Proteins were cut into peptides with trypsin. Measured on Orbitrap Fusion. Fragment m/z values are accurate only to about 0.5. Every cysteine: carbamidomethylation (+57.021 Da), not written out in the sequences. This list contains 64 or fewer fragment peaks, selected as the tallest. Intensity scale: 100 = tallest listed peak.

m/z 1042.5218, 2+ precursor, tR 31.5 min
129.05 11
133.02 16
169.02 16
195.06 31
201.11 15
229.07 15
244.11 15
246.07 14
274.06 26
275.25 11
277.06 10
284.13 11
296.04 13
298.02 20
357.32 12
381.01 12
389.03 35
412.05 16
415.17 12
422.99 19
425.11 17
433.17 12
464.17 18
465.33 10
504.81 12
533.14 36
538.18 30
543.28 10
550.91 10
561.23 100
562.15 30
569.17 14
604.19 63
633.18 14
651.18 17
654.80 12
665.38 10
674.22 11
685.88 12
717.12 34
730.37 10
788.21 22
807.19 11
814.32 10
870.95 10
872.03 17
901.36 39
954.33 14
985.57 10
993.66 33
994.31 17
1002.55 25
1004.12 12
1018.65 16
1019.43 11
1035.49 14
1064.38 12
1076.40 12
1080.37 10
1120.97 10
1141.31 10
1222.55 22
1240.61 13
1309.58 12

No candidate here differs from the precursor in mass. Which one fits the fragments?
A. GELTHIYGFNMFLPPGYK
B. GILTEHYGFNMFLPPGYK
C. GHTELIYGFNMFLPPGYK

Which one? C, GHTELIYGFNMFLPPGYK.

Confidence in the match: 99%
Explained peaks:
561.23 → y5
717.12 → y12(2+)
195.06 → b2
562.15 → y5 13C
538.18 → b5
464.17 → y4
425.11 → b4
651.18 → b6
633.18 → b6-H2O
296.04 → b3
129.05 → y1-H2O
674.22 → y6
543.28 → y5-H2O
814.32 → b7